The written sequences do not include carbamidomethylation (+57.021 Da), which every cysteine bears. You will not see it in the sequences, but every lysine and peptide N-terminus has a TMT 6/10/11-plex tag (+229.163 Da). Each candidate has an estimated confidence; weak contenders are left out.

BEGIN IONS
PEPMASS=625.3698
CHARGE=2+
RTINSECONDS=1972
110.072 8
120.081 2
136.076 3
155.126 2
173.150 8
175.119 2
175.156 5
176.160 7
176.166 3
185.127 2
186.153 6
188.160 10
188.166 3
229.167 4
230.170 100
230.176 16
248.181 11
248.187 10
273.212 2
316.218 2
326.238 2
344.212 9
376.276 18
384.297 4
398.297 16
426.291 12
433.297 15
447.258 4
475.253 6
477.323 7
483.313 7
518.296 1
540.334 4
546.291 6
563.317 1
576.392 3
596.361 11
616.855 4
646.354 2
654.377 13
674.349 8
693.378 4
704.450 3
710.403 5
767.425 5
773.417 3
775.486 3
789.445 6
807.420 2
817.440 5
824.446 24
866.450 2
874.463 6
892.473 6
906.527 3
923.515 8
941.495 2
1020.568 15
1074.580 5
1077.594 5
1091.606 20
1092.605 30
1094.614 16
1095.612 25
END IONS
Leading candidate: NMAQVTK
Estimated probability: 95%
Mods: only the fixed ones; Calculated mass: 1248.7266 Da; Mass error: -1.2 ppm; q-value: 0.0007; Source protein: Charged multivesicular body protein 1a (CHMP1A, Q9HD42); Species: Homo sapiens
Ion assignments: 230.170: intact tag, 316.218: a1, 344.212: b1, 376.276: y1, 447.258: a2, 475.253: b2, 477.323: y2, 518.296: a3, 546.291: b3, 576.392: y3, 616.855: parent-17^2+, 646.354: a4, 674.349: b4, 704.450: y4, 773.417: b5, 775.486: y5, 874.463: b6, 906.527: y6
Likely co-fragmented peptide: PVGGNYGK, charge 2, m/z 625.37; its peaks: 426.291: b2, 433.297: y2, 483.313: b3, 540.334: b4, 596.361: y3, 654.377: b5, 710.403: y4, 767.425: y5, 817.440: b6, 824.446: y6, 923.515: y7

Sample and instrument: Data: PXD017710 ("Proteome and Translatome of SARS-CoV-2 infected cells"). Source species: Homo sapiens. Recorded for this sample: run type: fraction series; material: cells; fraction: 5. The proteins were cleaved with trypsin. Acquired on Q Exactive HF with HCD.